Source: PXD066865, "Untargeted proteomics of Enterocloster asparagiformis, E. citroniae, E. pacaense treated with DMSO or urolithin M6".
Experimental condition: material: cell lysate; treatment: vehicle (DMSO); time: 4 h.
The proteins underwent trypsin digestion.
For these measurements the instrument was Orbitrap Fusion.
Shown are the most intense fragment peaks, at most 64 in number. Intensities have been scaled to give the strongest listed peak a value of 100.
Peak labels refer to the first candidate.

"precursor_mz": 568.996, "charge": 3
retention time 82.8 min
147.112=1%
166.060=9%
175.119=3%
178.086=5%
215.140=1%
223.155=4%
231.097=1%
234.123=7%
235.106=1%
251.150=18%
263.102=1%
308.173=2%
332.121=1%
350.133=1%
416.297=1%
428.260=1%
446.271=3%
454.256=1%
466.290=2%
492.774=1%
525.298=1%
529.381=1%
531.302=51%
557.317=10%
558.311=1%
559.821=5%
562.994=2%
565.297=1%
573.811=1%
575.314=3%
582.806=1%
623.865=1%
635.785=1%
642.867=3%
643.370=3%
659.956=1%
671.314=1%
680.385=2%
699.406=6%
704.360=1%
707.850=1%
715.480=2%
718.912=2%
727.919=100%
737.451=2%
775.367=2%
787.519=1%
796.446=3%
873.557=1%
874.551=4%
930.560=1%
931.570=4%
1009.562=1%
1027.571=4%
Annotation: y1 at 175.119 | y4 at 446.271 | y5 at 575.314 | y6 at 704.360 | y9 at 1027.571 | y11²⁺ at 642.867 | y12²⁺ at 699.406 | y13²⁺ at 727.919 | y14²⁺ at 796.446 | y14³⁺ at 531.302 | b2 at 251.150 | b3 at 308.173 | y4-H2O at 428.260 | y9-H2O at 1009.562 | y13-H2O²⁺ at 718.912 | b10-NH3²⁺ at 557.317 | a2 at 223.155 | parent-H2O³⁺ at 562.994 | internal LT at 215.140 | y11²⁺ iso1 at 643.370
Proposed peptides:
  IHGLTRPIIEEAISR (confidence 99%)
Formula: C75H129N23O22; Calculated monoisotopic mass: 1703.9683 Da; Bond coverage: 9 of 14; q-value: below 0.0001